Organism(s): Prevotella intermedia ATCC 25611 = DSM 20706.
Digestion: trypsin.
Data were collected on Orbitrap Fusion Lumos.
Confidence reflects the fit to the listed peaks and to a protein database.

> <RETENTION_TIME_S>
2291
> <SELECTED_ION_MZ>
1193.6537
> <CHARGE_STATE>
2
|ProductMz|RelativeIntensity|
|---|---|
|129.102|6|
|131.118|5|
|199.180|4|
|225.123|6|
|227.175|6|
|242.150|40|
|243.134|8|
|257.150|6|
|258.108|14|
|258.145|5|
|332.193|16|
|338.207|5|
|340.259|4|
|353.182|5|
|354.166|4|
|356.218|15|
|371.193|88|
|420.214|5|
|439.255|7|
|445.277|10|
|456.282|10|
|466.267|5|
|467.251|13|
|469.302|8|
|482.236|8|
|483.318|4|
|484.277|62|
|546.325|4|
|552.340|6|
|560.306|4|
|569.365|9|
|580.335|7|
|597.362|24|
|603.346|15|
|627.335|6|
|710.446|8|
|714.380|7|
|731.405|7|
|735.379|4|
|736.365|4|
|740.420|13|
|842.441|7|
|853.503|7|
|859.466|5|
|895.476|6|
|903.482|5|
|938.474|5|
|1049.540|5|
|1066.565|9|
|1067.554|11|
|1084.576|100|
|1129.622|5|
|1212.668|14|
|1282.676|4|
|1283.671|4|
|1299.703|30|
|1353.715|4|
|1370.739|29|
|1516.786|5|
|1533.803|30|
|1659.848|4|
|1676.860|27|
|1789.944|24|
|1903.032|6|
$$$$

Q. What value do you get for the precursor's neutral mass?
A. 2385.293 Da, calculated as (m/z − 1.00728) × 2.

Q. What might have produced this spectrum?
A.
1. IQELILE[Methyl]YASKPQQQGTLGQK | 90%

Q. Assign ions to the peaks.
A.
129.10	y1-H2O
199.18	int(LI-CO)
225.12	b2-NH3
227.18	int(LI)
242.15	b2
243.13	int(EL)
257.15	int(LE[Methyl])
258.11	int(QE)
258.15	y2-NH3
332.19	y3
338.21	int(ELI-H2O)
340.26	int(LIL)
353.18	b3-H2O
354.17	b3-NH3
356.22	int(ELI)
371.19	b3
420.21	int(LE[Methyl]Y)
445.28	y4
456.28	a4
466.27	b4-H2O
467.25	b4-NH3
469.30	int(ELIL)
482.24	int(PQQQ)
483.32	int(LILE[Methyl])
484.28	b4
546.33	y5
569.37	a5
580.34	b5-NH3
597.36	b5
603.35	y6
710.45	b6
714.38	y7-NH3
731.41	y7
842.44	y8-NH3
853.50	b7
859.47	y8
895.48	y16^2+
1066.57	y10-H2O
1067.55	y10-NH3
1084.58	y10
1212.67	y11
1282.68	y12-NH3
1283.67	y12-NH3 13C
1299.70	y12
1353.72	y13-NH3
1370.74	y13
1516.79	y14-NH3
1533.80	y14
1659.85	y15-NH3
1676.86	y15
1789.94	y16
1903.03	y17

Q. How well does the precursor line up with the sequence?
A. A theoretical m/z of 1193.6525 puts the error at +1.0 ppm.